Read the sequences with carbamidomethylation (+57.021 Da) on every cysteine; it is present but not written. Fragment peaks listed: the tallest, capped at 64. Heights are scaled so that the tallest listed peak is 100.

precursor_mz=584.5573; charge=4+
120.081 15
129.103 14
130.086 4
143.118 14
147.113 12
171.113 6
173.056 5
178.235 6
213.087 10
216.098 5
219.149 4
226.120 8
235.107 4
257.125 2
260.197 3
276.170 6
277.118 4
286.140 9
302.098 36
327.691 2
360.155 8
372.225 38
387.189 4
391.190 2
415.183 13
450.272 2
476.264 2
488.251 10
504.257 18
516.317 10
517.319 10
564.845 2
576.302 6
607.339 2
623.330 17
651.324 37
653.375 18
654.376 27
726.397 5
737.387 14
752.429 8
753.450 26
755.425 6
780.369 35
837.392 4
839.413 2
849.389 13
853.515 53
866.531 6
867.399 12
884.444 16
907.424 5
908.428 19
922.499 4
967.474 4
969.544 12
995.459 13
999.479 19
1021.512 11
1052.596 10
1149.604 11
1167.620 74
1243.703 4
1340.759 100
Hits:
1) AREFFESQPDFKPGLTIPQK - 99%
PTMs: none
Elemental formula: C108H163N27O31
Theoretical neutral mass: 2334.2008 Da
Precursor mass error: -0.3 ppm
Explained intensity: 53%
Bonds covered: 10 of 19
Neutral mass: 2334.200 Da
Residues the ladder does not order: A1-F4, F11-K12, P13-I17, P18-Q19
Interpreted peaks: 120.081: imm(F), 129.103: y1-18, 130.086: y1-17, 143.118: int(GL-28), 147.113: y1, 171.113: int(GL), 213.087: int(PD), 216.098: int(SQ), 226.120: int(QP), 276.170: int(FK), 277.118: int(EF), 360.155: int(PDF), 372.225: y3, 476.264: a4, 488.251: int(PDFK), 504.257: b4, 564.845: y10(2+), 623.330: a5, 651.324: b5, 726.397: y13-17(2+), 780.369: b6, 849.389: b7-18, 853.515: y8, 867.399: b7, 995.459: b8, 1243.703: y11, 1340.759: y12

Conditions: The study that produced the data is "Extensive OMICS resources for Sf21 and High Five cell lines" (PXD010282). Species in the dataset: Spodoptera frugiperda and Trichoplusia ni. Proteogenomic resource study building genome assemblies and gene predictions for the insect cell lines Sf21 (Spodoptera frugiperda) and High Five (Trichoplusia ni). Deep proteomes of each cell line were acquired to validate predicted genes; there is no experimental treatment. Recorded for this sample: strain: High Five; material: cells; extract: tryptic peptides, high pH reversed-phase prefractionated; method: MaxQuant Andromeda peak list, HCD FTMS. Digestion of the proteins employed trypsin. Fragments with a clear isotope pattern were recalculated as singly charged ions.